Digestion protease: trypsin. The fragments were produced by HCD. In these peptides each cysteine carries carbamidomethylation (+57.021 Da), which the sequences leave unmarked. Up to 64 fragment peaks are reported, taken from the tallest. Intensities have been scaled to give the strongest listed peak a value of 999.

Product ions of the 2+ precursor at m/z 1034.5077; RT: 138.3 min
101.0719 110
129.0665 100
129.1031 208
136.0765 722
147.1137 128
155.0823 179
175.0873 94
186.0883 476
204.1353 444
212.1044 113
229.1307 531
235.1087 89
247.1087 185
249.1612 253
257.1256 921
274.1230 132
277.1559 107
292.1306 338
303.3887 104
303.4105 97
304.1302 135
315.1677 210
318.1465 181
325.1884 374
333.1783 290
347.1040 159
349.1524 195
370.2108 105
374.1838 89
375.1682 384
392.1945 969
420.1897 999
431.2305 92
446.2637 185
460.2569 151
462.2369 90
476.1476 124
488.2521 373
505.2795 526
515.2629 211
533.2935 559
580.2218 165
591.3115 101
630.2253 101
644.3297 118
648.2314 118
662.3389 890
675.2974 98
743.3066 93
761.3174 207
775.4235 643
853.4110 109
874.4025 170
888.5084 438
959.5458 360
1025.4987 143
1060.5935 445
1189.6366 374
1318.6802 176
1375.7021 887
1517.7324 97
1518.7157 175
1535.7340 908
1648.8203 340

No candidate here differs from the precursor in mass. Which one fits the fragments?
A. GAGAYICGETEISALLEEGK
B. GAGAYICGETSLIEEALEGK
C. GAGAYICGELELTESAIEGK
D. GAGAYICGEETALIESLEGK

Candidate D: GAGAYICGEETALIESLEGK. Count the b and y ions that match: 13 for A, 13 for B, 13 for C and 18 for D.

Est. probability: 99%
Labelled peaks:
a2: 101.07
b2: 129.07
y1-18: 129.10
imm(Y): 136.08
y1: 147.11
b3: 186.09
y2: 204.14
a4: 229.13
AY internal: 235.11
YI-28 internal: 249.16
b4: 257.13
IC internal: 274.12
YI internal: 277.16
GAY internal: 292.13
y3-18: 315.17
y3: 333.18
CGE internal: 347.10
a5: 392.19
b5: 420.19
y4: 446.26
CGEE internal: 476.15
b6-18: 515.26
y5: 533.29
y6-18: 644.33
y6: 662.34
b7-18: 675.30
y7: 775.42
y8: 888.51
y9: 959.55
p-18(2+): 1025.50
y10: 1060.59
y11: 1189.64
y12: 1318.68
y13: 1375.70
y14-18: 1517.73
y14-17: 1518.72
y15: 1648.82